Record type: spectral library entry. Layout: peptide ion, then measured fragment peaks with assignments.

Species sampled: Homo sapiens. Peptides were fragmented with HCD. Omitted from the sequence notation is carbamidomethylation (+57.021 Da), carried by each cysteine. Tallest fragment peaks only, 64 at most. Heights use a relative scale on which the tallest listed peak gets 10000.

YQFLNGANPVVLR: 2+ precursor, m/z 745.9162
110.072 / 257, 120.082 / 1599 <Imm-F>, 129.103 / 854, 131.028 / 244, 136.077 / 7593 <Imm-Y>,
147.114 / 501, 159.093 / 554, 175.121 / 1473 <y1>, 181.062 / 247, 181.099 / 3953,
197.130 / 237 <PV internal>, 199.182 / 238, 201.035 / 491, 215.140 / 593, 218.061 / 742,
228.136 / 733 <LN internal>, 233.167 / 1138 <FL-CO internal>, 243.136 / 504, 258.078 / 234, 261.162 / 498 <FL internal>,
264.137 / 475 <a2>, 275.105 / 1952 <b2-NH3>, 276.137 / 485 <QF internal>, 288.205 / 1432 <y2>, 292.132 / 10000 <b2>,
311.173 / 401 <NPV internal>, 330.078 / 228, 344.128 / 220, 347.105 / 787, 375.203 / 433 <FLN internal>,
387.272 / 770 <y3>, 389.221 / 259 <QFL internal>, 415.168 / 268, 439.201 / 3713 <b3>, 445.281 / 520,
574.322 / 499, 583.399 / 3350 <y5>, 583.817 / 233, 644.303 / 222, 687.406 / 1309,
697.442 / 2190 <y6>, 736.915 / 231 <parent-H2O(2+)>, 764.044 / 444, 768.478 / 1361 <y7>, 796.387 / 257,
802.060 / 440, 805.396 / 239, 825.500 / 4683 <y8>, 839.404 / 612, 840.088 / 655,
840.403 / 761, 857.511 / 522, 873.923 / 427, 922.522 / 735 <y9-NH3>, 939.546 / 8076 <y9>,
954.433 / 221, 986.559 / 232, 996.482 / 262, 1008.559 / 580, 1052.637 / 4238 <y10>,
1117.496 / 676, 1182.685 / 755, 1199.700 / 6602 <y11>, 1434.599 / 253
P(correct): 99%

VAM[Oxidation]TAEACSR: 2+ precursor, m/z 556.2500
84.045 / 842 <Imm-E-H2O>, 84.081 / 4280, 86.097 / 9155, 101.072 / 695, 102.056 / 2935 <Imm-E>,
110.072 / 1908, 120.049 / 1776, 120.082 / 547, 127.087 / 1631, 129.103 / 2686,
138.055 / 564, 143.118 / 4282 <a2>, 147.113 / 822, 148.044 / 635, 171.113 / 5718 <b2>,
173.128 / 489, 175.119 / 1677 <y1>, 176.107 / 504, 185.093 / 531, 201.087 / 1270 <AE internal>,
203.103 / 604, 219.081 / 1494 <AM[Oxidation] internal>, 221.128 / 845, 231.099 / 1251, 244.093 / 670,
244.129 / 7490, 249.091 / 1661 <M[Oxidation]T internal>, 272.172 / 804, 274.189 / 487, 302.115 / 494 <AM[Oxidation]T-H2O internal>,
313.186 / 592, 315.167 / 1229, 318.148 / 773 <b3>, 320.127 / 833 <AM[Oxidation]T internal>, 388.671 / 821 <y7-H2O(2+)>,
422.181 / 1554 <y3>, 431.228 / 1753, 431.731 / 2172, 439.197 / 1294 <y8-CH4SO(2+)>, 456.219 / 602,
462.190 / 5034 <y8-H2O(2+)>, 465.557 / 2062, 471.193 / 4072 <y8(2+)>, 486.892 / 1813, 493.217 / 3955 <y4>,
497.710 / 3369 <y9-H2O(2+)>, 506.714 / 673 <y9(2+)>, 515.243 / 1401, 517.266 / 513, 524.251 / 698 <parent-CH4SO(2+)>,
541.760 / 684, 547.247 / 2357 <parent-H2O(2+)>, 622.262 / 7744 <y5>, 693.298 / 6592 <y6>, 776.322 / 812 <y7-H2O>,
784.285 / 710, 794.344 / 10000 <y7>, 861.453 / 690, 862.451 / 1545, 877.377 / 1559 <y8-CH4SO>,
883.351 / 717, 902.457 / 615, 941.386 / 2920 <y8>, 1012.413 / 815 <y9>
P(correct): 99%

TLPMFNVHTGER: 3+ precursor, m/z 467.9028
110.072 / 1043 <Imm-H>, 120.081 / 1002 <Imm-F>, 129.102 / 372, 136.076 / 388, 142.124 / 194,
143.118 / 368, 153.102 / 3799, 159.076 / 193 <TG internal>, 171.112 / 160, 173.129 / 1530,
173.504 / 144, 175.118 / 1537 <y1>, 186.124 / 227, 187.144 / 10000 <a2>, 191.117 / 146,
201.105 / 2722 <PM-CO internal>, 201.123 / 857, 214.708 / 149, 215.139 / 1392 <b2>, 222.617 / 164 <y4-H2O(2+)>,
229.100 / 1774 <PM internal>, 242.324 / 153, 251.120 / 386 <MF-CO internal>, 253.860 / 176, 262.119 / 1176 <FN internal>,
262.150 / 293, 279.115 / 189 <MF internal>, 291.143 / 427 <y5-H2O(2+)>, 292.140 / 175, 341.220 / 218,
361.186 / 734 <y3>, 376.170 / 294 <PMF internal>, 390.522 / 447, 390.855 / 903, 396.526 / 332 <y10(3+)>,
397.196 / 357, 407.210 / 242, 462.230 / 2507 <y4>, 471.236 / 825 <y8-H2O(2+)>, 471.732 / 406,
480.238 / 1615 <y8(2+)>, 490.211 / 413 <PMFN internal>, 504.857 / 257, 536.756 / 392 <y9-H2O(2+)>, 537.254 / 420 <y9-H2O(2+)+i>,
545.760 / 1228 <y9(2+)>, 546.251 / 299, 561.279 / 218, 581.280 / 731 <y5-H2O>, 585.774 / 323 <y10-NH3(2+)>,
586.264 / 257, 589.279 / 266 <PMFNV internal>, 594.284 / 465 <y10(2+)>, 599.289 / 3657 <y5>, 628.516 / 235,
698.357 / 1113 <y6>, 699.374 / 328, 733.434 / 307, 734.421 / 277, 812.403 / 1865 <y7>,
959.469 / 2179 <y8>, 1090.503 / 278 <y9>, 1176.872 / 226, 1274.845 / 259
P(correct): 99%

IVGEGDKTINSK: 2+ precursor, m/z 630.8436
110.072 / 1028, 112.087 / 224, 113.108 / 195, 121.122 / 193, 129.103 / 3341 <y1-H2O>,
130.086 / 925 <y1-NH3>, 136.076 / 223, 143.118 / 1035, 147.113 / 1463 <y1>, 157.097 / 406 <VG internal>,
158.092 / 199, 159.076 / 662 <GE-CO internal>, 169.133 / 192, 175.119 / 2895, 185.165 / 10000 <a2>,
187.071 / 549 <GE internal>, 213.160 / 2818 <b2>, 214.156 / 725, 216.134 / 234 <y2-H2O>, 221.950 / 658,
226.119 / 465, 227.175 / 256, 231.097 / 215, 234.145 / 1520 <y2>, 244.130 / 192 <DK internal>,
270.181 / 746 <b3>, 272.171 / 506, 286.141 / 432 <VGE internal>, 287.136 / 192, 331.161 / 502 <y3-NH3>,
348.190 / 1163 <y3>, 359.118 / 402 <GEGD internal>, 388.183 / 610, 431.734 / 606 <y8(2+)>, 435.200 / 553,
461.270 / 519 <y4>, 516.258 / 435 <y10-NH3(2+)>, 524.768 / 3028 <y10(2+)>, 562.321 / 1165 <y5>, 574.302 / 3187 <y11(2+)>,
577.268 / 234, 587.352 / 412, 588.261 / 652, 613.314 / 541, 614.345 / 632,
683.334 / 258, 690.413 / 1099 <y6>, 701.350 / 985, 800.415 / 235 <b8>, 805.446 / 219 <y7>,
815.392 / 513, 844.453 / 202 <y8-H2O>, 862.463 / 1959 <y8>, 902.422 / 268, 903.397 / 195,
920.443 / 202, 991.495 / 574 <y9>, 1019.500 / 608, 1030.520 / 623 <y10-H2O>, 1031.513 / 985 <y10-NH3>,
1032.498 / 259, 1048.527 / 5841 <y10>, 1147.606 / 761 <y11>, 1148.581 / 247
P(correct): 99%

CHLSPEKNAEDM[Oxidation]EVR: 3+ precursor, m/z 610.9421
110.072 / 3191 <Imm-H>, 110.078 / 371, 119.081 / 689, 129.102 / 4814, 132.998 / 382,
136.075 / 371, 138.055 / 643, 152.951 / 398, 157.096 / 460, 169.732 / 408,
175.119 / 991 <y1>, 196.144 / 591, 199.107 / 476, 221.084 / 531, 239.094 / 3384,
262.151 / 561, 274.186 / 2352 <y2>, 281.070 / 2179, 285.009 / 836, 298.095 / 6582 <b2>,
299.061 / 2216, 355.069 / 7651, 356.070 / 10000, 357.067 / 2478, 374.080 / 731,
411.180 / 2150 <b3>, 415.036 / 639, 480.207 / 622 <b4-H2O>, 498.208 / 1433 <b4>, 546.729 / 451,
554.257 / 1020 <y9(2+)>, 557.592 / 619, 589.937 / 502, 590.241 / 478, 592.755 / 571,
604.949 / 790, 605.267 / 990 <parent-NH3(3+)>, 635.807 / 637, 661.288 / 490, 665.288 / 499 <y5>,
667.303 / 1797 <y11(2+)>, 678.827 / 536, 685.307 / 632, 710.827 / 695 <y12(2+)>, 728.212 / 468,
730.334 / 816 <y6-CH4SO>, 735.367 / 606, 776.337 / 554, 794.345 / 674, 801.370 / 818 <y7-CH4SO>,
865.367 / 980 <y7>, 915.415 / 628 <y8-CH4SO>, 979.422 / 775 <y8>, 1220.488 / 479, 1768.900 / 483
P(correct): 99%

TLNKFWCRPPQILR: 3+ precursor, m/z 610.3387
110.071 / 3002, 112.087 / 259 <Imm-R-NH3>, 116.070 / 260, 120.081 / 2703 <Imm-F>, 129.102 / 4909,
130.065 / 1702, 130.086 / 616, 132.081 / 533, 133.043 / 802 <Imm-C(cam)>, 136.075 / 4000,
143.118 / 588, 147.112 / 997, 155.081 / 252, 158.092 / 261 <y1-NH3>, 159.091 / 4790 <Imm-W>,
167.056 / 414, 169.097 / 480, 170.060 / 430, 171.149 / 452, 175.119 / 2764 <y1>,
187.108 / 253, 187.144 / 10000 <a2>, 198.124 / 443 <PQ-CO internal>, 199.180 / 461, 209.092 / 687,
211.086 / 257, 215.139 / 2241 <b2>, 216.098 / 258, 226.118 / 1995 <PQ internal>, 228.135 / 621 <LN internal>,
239.094 / 1418, 243.145 / 1548 <NK internal>, 244.168 / 333, 262.119 / 640, 285.009 / 538,
299.060 / 1038, 329.182 / 260 <b3>, 343.208 / 747, 355.069 / 5769, 425.252 / 618,
444.257 / 258, 501.618 / 396, 504.612 / 485, 520.295 / 1208 <y8(2+)>, 533.289 / 357,
538.961 / 918 <y12(3+)>, 543.325 / 526, 576.995 / 457, 580.316 / 605, 580.984 / 460,
593.339 / 244, 604.342 / 632 <b5>, 604.660 / 735 <parent-NH3(3+)>, 605.000 / 987 <parent-NH3(3+)+i>, 613.334 / 4308 <y9(2+)>,
686.867 / 7196 <y10(2+)>, 723.451 / 1689 <y6>, 746.406 / 509, 750.914 / 2722 <y11(2+)>, 790.916 / 259,
799.423 / 1516 <y12-NH3(2+)>, 807.936 / 7168 <y12(2+)>, 859.389 / 250, 864.986 / 410
P(correct): 99%